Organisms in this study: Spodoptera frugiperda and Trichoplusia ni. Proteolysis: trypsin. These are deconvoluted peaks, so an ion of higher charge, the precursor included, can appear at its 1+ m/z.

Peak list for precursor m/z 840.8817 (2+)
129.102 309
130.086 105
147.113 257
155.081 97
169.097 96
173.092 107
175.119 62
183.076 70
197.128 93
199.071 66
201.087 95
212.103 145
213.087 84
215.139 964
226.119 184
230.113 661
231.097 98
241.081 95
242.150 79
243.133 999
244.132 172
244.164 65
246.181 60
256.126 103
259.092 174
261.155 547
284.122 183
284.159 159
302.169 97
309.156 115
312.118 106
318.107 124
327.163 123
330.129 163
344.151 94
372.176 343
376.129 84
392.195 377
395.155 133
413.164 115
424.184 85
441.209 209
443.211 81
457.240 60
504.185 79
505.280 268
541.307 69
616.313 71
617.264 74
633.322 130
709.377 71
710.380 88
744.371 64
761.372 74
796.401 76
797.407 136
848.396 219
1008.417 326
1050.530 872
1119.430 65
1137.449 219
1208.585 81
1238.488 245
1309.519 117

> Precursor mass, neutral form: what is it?
The value is 1679.749 Da, the product of (m/z − 1.00728) and 2.

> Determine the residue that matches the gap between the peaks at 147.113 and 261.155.
Measured gap 114.042 versus residue mass 114.043: a match to asparagine (N).

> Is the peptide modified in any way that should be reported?
Yes, it has carbamidomethylation on C7.

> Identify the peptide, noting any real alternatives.
LEEATEC[Carbamidomethyl]SQQLMNK (0.99)

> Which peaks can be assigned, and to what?
243.133: b2, 215.139: a2, 261.155: y2, 392.195: y3, 372.176: b3, 129.102: y1-H2O, 505.280: y4, 147.113: y1, 244.132: y2-NH3, 330.129: int(EEA), 312.118: int(EEA-H2O), 130.086: y1-NH3, 376.129: int(C[Carbamidomethyl]SQ), 443.211: b4, 504.185: int(C[Carbamidomethyl]SQQ), 616.313: y5-NH3, 744.371: y6-NH3, 457.240: int(SQQL)

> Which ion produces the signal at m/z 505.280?
m/z 505.280 is assigned as y4, that is, the last 4 residues (LMNK), charge 1+.